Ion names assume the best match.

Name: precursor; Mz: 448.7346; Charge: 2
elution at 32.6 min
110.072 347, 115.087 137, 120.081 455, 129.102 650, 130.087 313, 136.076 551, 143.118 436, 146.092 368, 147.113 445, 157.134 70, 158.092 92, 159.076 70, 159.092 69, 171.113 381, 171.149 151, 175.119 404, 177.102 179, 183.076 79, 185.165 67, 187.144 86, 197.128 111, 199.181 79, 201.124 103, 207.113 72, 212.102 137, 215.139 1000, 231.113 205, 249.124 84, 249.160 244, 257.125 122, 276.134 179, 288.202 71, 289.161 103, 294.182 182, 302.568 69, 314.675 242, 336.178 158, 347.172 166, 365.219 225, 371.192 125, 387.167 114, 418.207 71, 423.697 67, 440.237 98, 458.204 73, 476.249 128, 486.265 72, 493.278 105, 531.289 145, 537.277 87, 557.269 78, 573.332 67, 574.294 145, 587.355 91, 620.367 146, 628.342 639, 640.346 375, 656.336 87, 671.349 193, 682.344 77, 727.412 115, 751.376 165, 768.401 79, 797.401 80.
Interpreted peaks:
- y1, 147.113
- y2, 294.182
- y3, 365.219
- y4, 493.278
- y5, 640.346
- y6, 768.401
- b2, 257.125
- y1-H2O, 129.102
- y1-NH3, 130.087
- y4-NH3, 476.249
- y6-NH3, 751.376
- b3-NH3, 387.167
- int FQA, 347.172
- F immonium, 120.081
ID: [+57.0215]-AQFQAFK 0.90
Calculated mass: 895.4552 Da; Mass error: -0.6 ppm; Share of listed intensity explained: 29%; From protein: ATP synthase subunit d, mitochondrial (GEV33_005226, A0A8J6LE00); Position in protein: 26-32; Measured neutral mass: 895.455 Da

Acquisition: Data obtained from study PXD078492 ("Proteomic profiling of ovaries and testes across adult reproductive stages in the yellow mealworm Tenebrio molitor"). Organism(s): Tenebrio molitor. The sample: material: ovary; time: 1 days post-eclosion. Peptides were generated by digestion with trypsin. Instrument = Q Exactive HF; fragmentation = HCD.